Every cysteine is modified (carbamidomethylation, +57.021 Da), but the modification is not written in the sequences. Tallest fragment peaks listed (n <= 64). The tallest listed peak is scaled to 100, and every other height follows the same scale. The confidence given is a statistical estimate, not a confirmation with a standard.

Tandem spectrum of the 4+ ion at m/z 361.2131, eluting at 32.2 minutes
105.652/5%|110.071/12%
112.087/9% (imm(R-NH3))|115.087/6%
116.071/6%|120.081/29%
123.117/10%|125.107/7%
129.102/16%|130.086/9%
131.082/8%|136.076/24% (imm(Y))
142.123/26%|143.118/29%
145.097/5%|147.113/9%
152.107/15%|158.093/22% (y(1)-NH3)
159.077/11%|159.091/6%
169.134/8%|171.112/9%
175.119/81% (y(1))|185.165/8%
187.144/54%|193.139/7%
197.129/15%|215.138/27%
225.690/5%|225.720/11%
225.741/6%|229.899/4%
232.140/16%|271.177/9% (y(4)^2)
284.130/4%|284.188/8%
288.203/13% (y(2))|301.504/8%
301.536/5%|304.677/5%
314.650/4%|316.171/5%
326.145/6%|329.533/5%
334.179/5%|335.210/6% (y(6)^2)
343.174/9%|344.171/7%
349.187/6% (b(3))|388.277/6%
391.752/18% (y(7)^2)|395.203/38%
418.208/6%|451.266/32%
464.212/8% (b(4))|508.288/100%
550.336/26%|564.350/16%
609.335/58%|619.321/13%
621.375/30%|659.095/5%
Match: KGYDPVLGARPLR
Probability: 99%
Mods: none; Formula: C65H108N20O17; Theoretical neutral mass: 1440.8201 Da; Mass error: +2.2 ppm; Intensity explained: 20%; Cleavages seen: 7 of 12; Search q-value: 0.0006; Source protein: ATP-dependent Clp protease ATP-binding subunit (OGH68_20580, A0ABY6ICN5); Organism: Streptomyces peucetius; Neutral mass: 1440.823 Da; Residues the ladder does not order: K1-Y3, P5-V6, G8-A9, R10-P11

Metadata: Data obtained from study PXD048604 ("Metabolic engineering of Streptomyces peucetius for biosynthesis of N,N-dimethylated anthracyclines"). Organism(s): Streptomyces peucetius subsp. caesius. The digestion used trypsin. Spectra from Q Exactive HF, fragmentation method HCD.